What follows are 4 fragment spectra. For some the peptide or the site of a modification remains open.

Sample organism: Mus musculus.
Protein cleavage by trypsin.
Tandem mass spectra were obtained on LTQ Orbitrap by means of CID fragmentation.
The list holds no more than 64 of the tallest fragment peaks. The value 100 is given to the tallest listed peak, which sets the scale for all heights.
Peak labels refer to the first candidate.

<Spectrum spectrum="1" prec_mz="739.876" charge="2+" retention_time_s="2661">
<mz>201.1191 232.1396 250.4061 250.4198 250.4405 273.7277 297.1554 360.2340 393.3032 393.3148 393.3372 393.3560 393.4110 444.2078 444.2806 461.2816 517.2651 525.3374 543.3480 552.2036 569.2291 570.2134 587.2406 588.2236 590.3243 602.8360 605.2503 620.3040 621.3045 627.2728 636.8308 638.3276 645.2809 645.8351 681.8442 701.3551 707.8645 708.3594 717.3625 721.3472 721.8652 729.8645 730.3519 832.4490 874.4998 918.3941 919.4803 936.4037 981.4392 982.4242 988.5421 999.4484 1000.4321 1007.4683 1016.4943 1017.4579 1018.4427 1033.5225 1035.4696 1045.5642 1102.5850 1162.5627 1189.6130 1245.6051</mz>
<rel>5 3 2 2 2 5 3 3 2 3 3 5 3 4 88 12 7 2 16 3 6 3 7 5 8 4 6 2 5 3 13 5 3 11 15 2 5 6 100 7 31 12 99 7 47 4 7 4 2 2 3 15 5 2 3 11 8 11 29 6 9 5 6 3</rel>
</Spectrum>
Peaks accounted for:
444.2806,y4
543.3480,y5
874.4998,y8
988.5421,y9
1045.5642,y10
1102.5850,y11
1189.6130,y12
645.8351,y13^2
605.2503,b7
936.4037,b10
1035.4696,b11
1245.6051,b13
525.3374,y5-H2O
636.8308,y13-H2O^2
587.2406,b7-H2O
588.2236,b7-NH3
918.3941,b10-H2O
1017.4579,b11-H2O
1018.4427,b11-NH3
Candidate: TSTSGGNPSFVPLSK (secure)
Chemical formula: C64H103N17O23
Bond coverage: 9 of 14

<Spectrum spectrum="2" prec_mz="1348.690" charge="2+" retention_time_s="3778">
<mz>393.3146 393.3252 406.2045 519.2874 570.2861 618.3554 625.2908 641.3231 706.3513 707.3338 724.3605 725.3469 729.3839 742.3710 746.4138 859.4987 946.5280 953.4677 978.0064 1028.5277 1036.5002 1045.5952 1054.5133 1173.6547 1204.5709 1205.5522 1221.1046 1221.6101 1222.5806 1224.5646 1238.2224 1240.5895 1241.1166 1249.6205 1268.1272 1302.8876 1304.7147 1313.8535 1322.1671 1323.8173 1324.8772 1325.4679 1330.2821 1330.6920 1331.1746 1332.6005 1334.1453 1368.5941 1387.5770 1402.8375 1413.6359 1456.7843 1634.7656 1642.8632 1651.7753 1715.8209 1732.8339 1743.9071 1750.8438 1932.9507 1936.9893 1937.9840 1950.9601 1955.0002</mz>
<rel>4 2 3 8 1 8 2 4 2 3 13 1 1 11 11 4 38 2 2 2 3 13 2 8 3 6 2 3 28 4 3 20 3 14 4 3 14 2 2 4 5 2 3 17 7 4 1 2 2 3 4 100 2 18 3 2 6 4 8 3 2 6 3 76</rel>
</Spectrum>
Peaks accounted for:
406.2045,y4
519.2874,y5
618.3554,y6
746.4138,y7
859.4987,y8
946.5280,y9
1045.5952,y10
1173.6547,y11
1456.7843,y13
1642.8632,y14
1743.9071,y15
1955.0002,y17
978.0064,y17^2
1028.5277,y18^2
1221.1046,y22^2
1249.6205,y23^2
570.2861,b6
641.3231,b7
742.3710,b8
953.4677,b10
1054.5133,b11
1240.5895,b12
1651.7753,b15
1750.8438,b16
1950.9601,b18
729.3839,y7-NH3
1936.9893,y17-H2O
1937.9840,y17-NH3
1241.1166,y23-NH3^2
724.3605,b8-H2O
725.3469,b8-NH3
1036.5002,b11-H2O
1222.5806,b12-H2O
1634.7656,b15-NH3
1732.8339,b16-H2O
1932.9507,b18-H2O
1221.6101,y22^2 13C
Candidate: VVGGQEATPNTWPWQVSLQVLSSGR (secure)
Chemical formula: C120H186N34O37
Bond coverage: 16 of 24

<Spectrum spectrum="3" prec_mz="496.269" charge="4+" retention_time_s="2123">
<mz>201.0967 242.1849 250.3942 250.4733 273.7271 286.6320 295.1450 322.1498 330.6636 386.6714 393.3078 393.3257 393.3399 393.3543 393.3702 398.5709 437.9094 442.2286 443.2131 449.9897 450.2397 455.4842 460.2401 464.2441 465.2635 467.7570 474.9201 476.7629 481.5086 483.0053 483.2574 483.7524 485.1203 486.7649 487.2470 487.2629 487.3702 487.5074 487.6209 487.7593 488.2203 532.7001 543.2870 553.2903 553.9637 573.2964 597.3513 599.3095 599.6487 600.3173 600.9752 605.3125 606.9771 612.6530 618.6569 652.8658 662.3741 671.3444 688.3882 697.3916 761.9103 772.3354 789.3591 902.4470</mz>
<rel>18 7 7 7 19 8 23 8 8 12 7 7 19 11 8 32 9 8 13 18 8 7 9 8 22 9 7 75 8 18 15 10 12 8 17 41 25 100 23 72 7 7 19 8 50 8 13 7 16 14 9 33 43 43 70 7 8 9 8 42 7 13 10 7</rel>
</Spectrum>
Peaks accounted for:
543.2870,y5
671.3444,y6
476.7629,y9^2
597.3513,y11^2
398.5709,y11^3
697.3916,y13^2
465.2635,y13^3
761.9103,y14^2
553.9637,y15^3
599.6487,y16^3
449.9897,y16^4
618.6569,y17^3
464.2441,y17^4
460.2401,b4
295.1450,b5^2
330.6636,b6^2
789.3591,b7
902.4470,b8
437.9094,b12^3
612.6530,b17^3
467.7570,y9-H2O^2
652.8658,y12-H2O^2
688.3882,y13-H2O^2
442.2286,b4-H2O
443.2131,b4-NH3
286.6320,b5-NH3^2
322.1498,b6-NH3^2
772.3354,b7-NH3
386.6714,b7-NH3^2
242.1849,int. LK
450.2397,y16^4 13C
Candidate: KGHHEAELKPLAQSHATK (secure)
Chemical formula: C86H140N28O26
Bond coverage: 12 of 17

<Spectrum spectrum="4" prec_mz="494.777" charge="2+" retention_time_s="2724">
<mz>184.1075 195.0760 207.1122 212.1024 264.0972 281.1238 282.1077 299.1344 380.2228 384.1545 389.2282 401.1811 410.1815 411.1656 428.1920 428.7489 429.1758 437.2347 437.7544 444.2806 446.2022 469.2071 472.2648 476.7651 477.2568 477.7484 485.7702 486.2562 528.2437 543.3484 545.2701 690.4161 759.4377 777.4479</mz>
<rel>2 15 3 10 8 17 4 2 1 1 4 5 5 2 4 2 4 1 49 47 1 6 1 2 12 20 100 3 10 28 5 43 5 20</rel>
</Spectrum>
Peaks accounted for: -
Candidate: none found